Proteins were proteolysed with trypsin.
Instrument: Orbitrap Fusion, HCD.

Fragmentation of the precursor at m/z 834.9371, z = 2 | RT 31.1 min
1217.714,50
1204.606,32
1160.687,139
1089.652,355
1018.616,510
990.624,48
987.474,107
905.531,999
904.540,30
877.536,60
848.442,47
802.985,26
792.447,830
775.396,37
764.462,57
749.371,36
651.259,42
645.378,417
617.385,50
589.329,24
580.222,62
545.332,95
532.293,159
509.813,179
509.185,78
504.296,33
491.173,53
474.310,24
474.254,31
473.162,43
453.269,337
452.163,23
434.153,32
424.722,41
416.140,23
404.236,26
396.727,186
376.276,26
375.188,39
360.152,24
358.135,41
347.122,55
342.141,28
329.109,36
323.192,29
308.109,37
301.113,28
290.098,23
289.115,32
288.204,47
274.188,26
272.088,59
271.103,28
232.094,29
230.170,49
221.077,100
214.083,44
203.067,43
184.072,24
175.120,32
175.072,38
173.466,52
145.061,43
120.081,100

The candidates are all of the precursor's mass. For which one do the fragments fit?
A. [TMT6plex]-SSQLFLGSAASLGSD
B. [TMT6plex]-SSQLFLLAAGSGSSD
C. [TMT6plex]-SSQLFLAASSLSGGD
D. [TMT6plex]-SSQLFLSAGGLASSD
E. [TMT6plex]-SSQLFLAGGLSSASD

Answer: B
The matched b and y ions number 6 for A, 15 for B, 5 for C, 7 for D and 6 for E.

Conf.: 99%
Peaks accounted for: y2 = 221.077, y3 = 308.109, y5 = 452.163, y6 = 509.185, y7 = 580.222, y8 = 651.259, b2 = 404.236, b3 = 532.293, b4 = 645.378, b5 = 792.447, b6 = 905.531, b7 = 1018.616, b8 = 1089.652, b9 = 1160.687, b10 = 1217.714, y2-H2O = 203.067, y3-H2O = 290.098, y4-H2O = 347.122, y5-H2O = 434.153, y6-H2O = 491.173, a3 = 504.296, a4 = 617.385, a6 = 877.536, a7 = 990.624, int(GS) = 145.061, int(SS) = 175.072, int(SGS-H2O) = 214.083, int(SGS) = 232.094, int(GSGS) = 289.115, imm F = 120.081, intact tag = 230.170